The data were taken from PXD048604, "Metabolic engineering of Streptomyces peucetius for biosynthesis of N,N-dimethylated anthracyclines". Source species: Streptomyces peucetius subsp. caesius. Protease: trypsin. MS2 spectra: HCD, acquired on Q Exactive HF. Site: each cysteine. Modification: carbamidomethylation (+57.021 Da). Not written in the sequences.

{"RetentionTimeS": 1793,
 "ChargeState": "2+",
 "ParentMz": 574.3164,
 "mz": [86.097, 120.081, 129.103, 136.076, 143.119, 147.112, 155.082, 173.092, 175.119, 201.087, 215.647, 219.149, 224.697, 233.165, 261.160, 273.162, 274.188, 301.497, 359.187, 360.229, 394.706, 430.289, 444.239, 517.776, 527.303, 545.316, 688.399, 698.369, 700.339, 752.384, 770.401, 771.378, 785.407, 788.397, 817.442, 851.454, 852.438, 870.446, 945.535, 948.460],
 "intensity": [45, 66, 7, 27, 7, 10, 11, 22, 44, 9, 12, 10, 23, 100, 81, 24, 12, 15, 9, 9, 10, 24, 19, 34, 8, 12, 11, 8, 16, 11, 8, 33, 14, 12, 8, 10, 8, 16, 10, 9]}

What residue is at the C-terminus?
Arginine, i.e. R.

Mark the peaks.
175.119 y1 +R | 274.188 y2 +V | 430.289 y3 +R | 545.316 y4 +D | 359.187 y6++ +GD | 788.397 y7 +A | 394.706 y7++ | 444.239 y8++ +V | 517.776 y9++ +F | 261.160 b2 +LF | 360.229 b3 +V | 527.303 y4-H2O | 771.378 y7-NH3 | 870.446 y8-NH3 | 233.165 a2 | 86.097 imm L/I | 120.081 imm F

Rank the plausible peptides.
LFVAGDDRVR [0.99]

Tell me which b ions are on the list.
b2 and b3.

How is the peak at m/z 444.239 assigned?
The ion observed at m/z 444.239 is y8++. It represents the last 8 residues (VAGDDRVR), charge 2+.

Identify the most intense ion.
That peak, m/z 233.165, is a2: the first 2 residues (LF), charge 1+, minus CO.

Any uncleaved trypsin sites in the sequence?
Missed cleavage count: 1; located after R8.